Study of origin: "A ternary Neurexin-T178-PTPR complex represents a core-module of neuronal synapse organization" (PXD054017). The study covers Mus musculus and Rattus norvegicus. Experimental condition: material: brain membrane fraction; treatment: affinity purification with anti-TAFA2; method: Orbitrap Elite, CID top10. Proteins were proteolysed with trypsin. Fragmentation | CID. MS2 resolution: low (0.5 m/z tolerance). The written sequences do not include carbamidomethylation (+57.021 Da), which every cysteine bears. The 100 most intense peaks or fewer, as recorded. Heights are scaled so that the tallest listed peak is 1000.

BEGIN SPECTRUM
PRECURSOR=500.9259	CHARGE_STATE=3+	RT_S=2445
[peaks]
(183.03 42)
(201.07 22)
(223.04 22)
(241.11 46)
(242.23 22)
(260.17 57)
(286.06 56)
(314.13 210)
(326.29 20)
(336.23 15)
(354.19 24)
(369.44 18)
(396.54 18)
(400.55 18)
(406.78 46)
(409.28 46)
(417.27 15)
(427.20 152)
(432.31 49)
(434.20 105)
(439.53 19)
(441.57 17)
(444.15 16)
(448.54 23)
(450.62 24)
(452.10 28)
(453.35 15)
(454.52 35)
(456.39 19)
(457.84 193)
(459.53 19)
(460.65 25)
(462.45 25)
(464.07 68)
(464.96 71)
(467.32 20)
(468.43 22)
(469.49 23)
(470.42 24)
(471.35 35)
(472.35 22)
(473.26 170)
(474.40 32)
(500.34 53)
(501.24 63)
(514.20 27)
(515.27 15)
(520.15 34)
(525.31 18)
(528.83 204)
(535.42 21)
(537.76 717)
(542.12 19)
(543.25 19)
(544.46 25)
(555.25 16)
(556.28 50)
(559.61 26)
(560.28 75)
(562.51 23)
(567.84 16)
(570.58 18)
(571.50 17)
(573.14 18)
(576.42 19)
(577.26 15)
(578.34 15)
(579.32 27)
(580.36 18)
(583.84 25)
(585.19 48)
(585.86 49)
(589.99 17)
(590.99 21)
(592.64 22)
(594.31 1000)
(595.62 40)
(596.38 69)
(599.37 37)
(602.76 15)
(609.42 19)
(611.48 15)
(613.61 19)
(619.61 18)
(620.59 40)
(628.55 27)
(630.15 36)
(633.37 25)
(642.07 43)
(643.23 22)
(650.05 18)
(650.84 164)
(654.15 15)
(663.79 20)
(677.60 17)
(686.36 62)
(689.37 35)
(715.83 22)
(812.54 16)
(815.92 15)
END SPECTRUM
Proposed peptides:
  (ac)-SALLEQKEQQER (high)
Molecular formula: C62H105N19O24
Error: -1.4 ppm
Bond coverage: 7 of 11
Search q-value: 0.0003
Neutral mass: 1499.756 Da
Order not shown by the fragments: Q6-K7, Q9-R12
Identified fragments:
| m/z | ion |
|---|---|
| 183.03 | b2-H2O |
| 201.07 | b2 |
| 314.13 | b3 |
| 427.20 | b4 |
| 434.20 | y10+++ |
| 457.84 | y11+++ |
| 473.26 | y7++ |
| 528.83 | y8-H2O++ |
| 537.76 | y8++ |
| 556.28 | b5 |
| 560.28 | y4 |
| 594.31 | y9++ |
| 650.84 | y10++ |
| 686.36 | y11++ |
| 689.37 | y5 |